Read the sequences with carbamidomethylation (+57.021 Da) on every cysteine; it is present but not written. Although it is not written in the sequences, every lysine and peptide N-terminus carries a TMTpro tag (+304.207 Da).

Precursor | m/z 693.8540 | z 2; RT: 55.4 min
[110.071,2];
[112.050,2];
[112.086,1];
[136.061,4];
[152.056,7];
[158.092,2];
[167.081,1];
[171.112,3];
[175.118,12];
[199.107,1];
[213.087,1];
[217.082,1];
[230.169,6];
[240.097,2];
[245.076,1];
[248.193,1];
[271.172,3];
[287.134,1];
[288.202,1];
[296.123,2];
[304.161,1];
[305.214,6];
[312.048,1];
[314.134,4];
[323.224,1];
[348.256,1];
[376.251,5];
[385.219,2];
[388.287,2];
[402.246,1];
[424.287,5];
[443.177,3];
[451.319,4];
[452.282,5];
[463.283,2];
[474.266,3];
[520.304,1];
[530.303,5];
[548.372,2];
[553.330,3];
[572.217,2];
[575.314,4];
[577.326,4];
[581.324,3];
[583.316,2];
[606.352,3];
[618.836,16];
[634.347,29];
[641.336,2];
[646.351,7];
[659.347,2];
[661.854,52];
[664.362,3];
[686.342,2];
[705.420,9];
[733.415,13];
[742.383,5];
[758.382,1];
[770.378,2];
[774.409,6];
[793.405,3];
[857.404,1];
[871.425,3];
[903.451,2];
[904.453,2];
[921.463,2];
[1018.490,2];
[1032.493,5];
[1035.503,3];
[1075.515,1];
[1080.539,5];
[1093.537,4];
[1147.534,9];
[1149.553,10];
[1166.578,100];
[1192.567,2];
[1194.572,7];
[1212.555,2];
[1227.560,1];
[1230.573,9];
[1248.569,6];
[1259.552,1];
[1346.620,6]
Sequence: FEM(+15.99)EQNLR
Match probability: 90%
Other contenders: none close
Monoisotopic mass: 1385.6934 Da; Precursor mass error: +0.0 ppm; Bond coverage: 7 of 7; Organism: Homo sapiens; Precursor neutral mass: 1385.693 Da; Stretches of unproven order: none
Fragment ions: imm R-NH3 (112.086), y1-NH3 (158.092), y1 (175.118), y2 (288.202), intact tag (305.214), y3-NH3 (385.219), y3 (402.246), a1 (424.287), b1 (452.282), y4 (530.303), a2 (553.330), b2 (581.324), y5-H2O (641.336), y5 (659.347), precursor-CH4SO++ (661.854), b3-CH4SO (664.362), y6-CH4SO (742.383), b4-CH4SO (793.405), b4 (857.404), y7-CH4SO (871.425), b5-CH4SO (921.463), b6-CH4SO (1035.503), b7-H2O (1194.572)

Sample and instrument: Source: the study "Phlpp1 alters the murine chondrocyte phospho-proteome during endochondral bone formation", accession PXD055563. The specimen is from Mus musculus. Enzymatic digestion was performed using trypsin. Measured on Orbitrap Fusion Lumos.